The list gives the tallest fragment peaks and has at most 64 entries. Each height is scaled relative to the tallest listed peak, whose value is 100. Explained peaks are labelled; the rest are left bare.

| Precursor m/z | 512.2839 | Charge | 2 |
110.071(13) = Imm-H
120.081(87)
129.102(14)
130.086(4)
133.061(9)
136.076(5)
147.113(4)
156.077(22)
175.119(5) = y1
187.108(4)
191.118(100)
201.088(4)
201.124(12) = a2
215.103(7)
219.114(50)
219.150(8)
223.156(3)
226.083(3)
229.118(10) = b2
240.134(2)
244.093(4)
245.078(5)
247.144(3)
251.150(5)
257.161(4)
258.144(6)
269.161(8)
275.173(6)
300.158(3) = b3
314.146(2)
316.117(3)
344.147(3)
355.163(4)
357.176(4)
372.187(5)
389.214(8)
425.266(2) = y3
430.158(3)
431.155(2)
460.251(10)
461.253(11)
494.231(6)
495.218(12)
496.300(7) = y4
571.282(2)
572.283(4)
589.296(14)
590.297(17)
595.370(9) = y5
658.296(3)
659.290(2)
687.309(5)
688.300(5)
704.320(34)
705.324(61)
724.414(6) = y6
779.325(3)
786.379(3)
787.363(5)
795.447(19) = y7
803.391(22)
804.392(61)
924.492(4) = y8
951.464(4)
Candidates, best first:
- VEAEVAIHR 0.90
Chemical formula: C44H74N14O14
Matched intensity: 12%
From protein: Small ribosomal subunit protein uS10 (rps20, Q6P6E7)
Organism: Danio rerio
Observed mass: 1022.553 Da
Specificity: one end was not made by the enzyme
Residues the ladder does not order: I7-H8

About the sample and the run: Organism(s): Danio rerio. Sample conditions: material: gut; genotype: wild type. The enzyme used for digestion was trypsin. Instrument = Orbitrap Exploris 480; fragmentation = HCD.